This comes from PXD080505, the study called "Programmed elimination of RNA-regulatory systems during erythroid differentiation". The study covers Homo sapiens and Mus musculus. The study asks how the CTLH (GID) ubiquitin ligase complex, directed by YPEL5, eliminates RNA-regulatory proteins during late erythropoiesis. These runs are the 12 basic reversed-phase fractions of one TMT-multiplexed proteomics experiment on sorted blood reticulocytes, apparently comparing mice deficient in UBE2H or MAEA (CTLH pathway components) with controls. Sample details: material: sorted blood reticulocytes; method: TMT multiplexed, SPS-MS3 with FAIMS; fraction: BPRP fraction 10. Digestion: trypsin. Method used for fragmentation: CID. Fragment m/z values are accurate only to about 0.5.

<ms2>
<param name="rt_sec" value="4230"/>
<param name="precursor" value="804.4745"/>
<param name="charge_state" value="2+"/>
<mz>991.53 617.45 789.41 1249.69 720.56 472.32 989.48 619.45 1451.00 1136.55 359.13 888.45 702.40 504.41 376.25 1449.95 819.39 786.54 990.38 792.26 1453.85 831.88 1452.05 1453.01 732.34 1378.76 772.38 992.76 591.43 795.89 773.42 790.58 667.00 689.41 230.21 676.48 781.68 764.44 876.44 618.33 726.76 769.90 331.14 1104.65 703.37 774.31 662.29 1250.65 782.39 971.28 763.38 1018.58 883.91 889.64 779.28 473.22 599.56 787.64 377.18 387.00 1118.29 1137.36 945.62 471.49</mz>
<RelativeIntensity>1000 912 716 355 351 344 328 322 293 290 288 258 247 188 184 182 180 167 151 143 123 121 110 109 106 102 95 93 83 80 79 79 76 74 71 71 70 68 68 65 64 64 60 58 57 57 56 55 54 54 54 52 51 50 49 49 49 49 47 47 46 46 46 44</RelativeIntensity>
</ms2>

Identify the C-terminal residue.
Lysine [K].

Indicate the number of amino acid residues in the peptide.
The peptide has 10 residues.

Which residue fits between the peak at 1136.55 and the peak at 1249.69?
Difference 113.14, in line with leucine or isoleucine (L/I) (residue mass 113.08).

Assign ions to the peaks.
a1 331.14
b1 359.13
y1 376.25
y1 iso1 377.18
b2 472.32
b2 iso1 473.22
y2 504.41
a3 591.43
y3 617.45
y3 iso1 618.33
b3 619.45
b4-H2O 702.40
b4-H2O iso1 703.37
b4 720.56
y4 732.34
y5-NH3 772.38
y5 789.41
y5 iso1 790.58
b5 819.39
b6 876.44
y6 888.45
y6 iso1 889.64
y7 989.48
y7 iso1 990.38
b7 991.53
b8 1104.65
y8 1136.55
y8 iso1 1137.36
y9 1249.69
y9 iso1 1250.65

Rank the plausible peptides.
[TMT6plex]-ELFTVGDLQK[TMT6plex]
Confidence: firm

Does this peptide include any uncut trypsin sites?
None present.

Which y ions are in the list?
y1, y2, y3, y4, y5, y6, y7, y8 and y9.

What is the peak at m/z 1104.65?
m/z 1104.65 represents b8, namely the first 8 residues (ELFTVGDL), charge 1+.

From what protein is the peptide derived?
DNA excision repair protein ERCC-6-like (Ercc6l, Q8BHK9, Mus musculus), residues 629 to 638.